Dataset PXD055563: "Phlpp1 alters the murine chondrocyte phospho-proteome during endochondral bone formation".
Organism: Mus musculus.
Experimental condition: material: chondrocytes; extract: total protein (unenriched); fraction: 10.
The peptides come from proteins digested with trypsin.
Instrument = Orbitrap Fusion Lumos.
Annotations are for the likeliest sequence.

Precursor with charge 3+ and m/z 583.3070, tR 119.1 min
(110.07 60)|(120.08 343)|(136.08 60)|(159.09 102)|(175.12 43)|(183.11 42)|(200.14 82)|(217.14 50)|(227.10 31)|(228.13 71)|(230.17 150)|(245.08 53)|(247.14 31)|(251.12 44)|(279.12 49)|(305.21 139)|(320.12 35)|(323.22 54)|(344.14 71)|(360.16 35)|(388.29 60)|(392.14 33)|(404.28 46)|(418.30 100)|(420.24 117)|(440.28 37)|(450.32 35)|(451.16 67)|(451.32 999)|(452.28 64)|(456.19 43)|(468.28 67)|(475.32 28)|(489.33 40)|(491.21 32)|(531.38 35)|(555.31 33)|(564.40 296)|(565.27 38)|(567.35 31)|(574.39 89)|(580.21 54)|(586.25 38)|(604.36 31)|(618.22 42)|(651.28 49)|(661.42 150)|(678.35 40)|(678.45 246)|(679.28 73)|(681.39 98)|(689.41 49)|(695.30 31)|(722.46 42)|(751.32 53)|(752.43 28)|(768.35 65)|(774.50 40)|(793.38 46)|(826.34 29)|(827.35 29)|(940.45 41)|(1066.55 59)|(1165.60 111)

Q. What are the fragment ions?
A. 451.32 -> y(1) +K[+304.2071], 564.40 -> y(2) +L, 678.45 -> y(3) +N, 451.16 -> b(4), 580.21 -> b(5) +E, 679.28 -> b(6) +V, 826.34 -> b(7) +F, 661.42 -> y(3)-NH3, 774.50 -> y(4)-NH3, 651.28 -> a(6), 200.14 -> internal IN-CO, 228.13 -> internal IN, 245.08 -> internal DE, 247.14 -> internal VF, 251.12 -> internal FM-CO, 279.12 -> internal FM, 320.12 -> internal GFD, 344.14 -> internal DEV, 392.14 -> internal FDE, 491.21 -> internal FDEV, 120.08 -> imm. F, 305.21 -> intact tag, 827.35 -> b(7) M+1

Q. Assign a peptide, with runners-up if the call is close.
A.
  MGFDEVFMINLK[+304.2071] (very high)

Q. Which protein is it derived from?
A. Procollagen galactosyltransferase 1 (Colgalt1, Q8K297), residues 333 to 344.

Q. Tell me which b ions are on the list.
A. b4, b5, b6 and b7.